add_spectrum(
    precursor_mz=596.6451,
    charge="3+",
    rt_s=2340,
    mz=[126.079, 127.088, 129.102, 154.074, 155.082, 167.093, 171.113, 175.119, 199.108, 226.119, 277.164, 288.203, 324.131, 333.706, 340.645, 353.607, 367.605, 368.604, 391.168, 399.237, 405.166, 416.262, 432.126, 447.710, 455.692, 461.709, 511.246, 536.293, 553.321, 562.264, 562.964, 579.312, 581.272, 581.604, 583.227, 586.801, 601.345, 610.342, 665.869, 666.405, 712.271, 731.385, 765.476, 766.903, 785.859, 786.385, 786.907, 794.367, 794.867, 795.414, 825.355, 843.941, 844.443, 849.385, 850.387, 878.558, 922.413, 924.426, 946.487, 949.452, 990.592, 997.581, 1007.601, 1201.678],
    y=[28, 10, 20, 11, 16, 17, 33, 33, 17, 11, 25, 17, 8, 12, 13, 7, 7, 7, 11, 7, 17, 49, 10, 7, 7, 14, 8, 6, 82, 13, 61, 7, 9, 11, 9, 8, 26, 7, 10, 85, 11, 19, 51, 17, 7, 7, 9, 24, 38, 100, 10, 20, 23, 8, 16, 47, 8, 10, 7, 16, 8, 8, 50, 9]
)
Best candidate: TPGAMEH[+57.0215]ELVLHQLR - moderate
Neutral mass: 1786.913 Da
Matched peaks:
m/z 127.088: int. PG-CO
m/z 155.082: int. PG
m/z 171.113: a2
m/z 175.119: y1
m/z 199.108: b2
m/z 226.119: int. PGA
m/z 277.164: y4^2
m/z 288.203: y2
m/z 324.131: int. EH[+57.0215]
m/z 333.706: y5^2
m/z 391.168: b7^2
m/z 399.237: y3-NH3
m/z 416.262: y3
m/z 455.692: b8^2
m/z 536.293: y4-NH3
m/z 553.321: y4
m/z 562.964: y14^3
m/z 601.345: y9^2
m/z 665.869: y10^2
m/z 666.405: y5
m/z 731.385: y11^2
m/z 765.476: y6
m/z 766.903: y12^2
m/z 786.907: y13-NH3^2
m/z 795.414: y13^2
m/z 843.941: y14^2
m/z 844.443: y14^2 iso1
m/z 878.558: y7
m/z 1007.601: y8
m/z 1201.678: y9

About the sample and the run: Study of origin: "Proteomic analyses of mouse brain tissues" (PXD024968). Source species: Mus musculus. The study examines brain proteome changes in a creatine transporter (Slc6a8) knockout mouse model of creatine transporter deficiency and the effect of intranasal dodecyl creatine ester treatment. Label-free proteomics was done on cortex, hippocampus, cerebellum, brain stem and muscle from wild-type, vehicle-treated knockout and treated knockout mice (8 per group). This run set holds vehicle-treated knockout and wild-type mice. Proteins were proteolysed with trypsin. Run on Q Exactive HF, fragmented with HCD.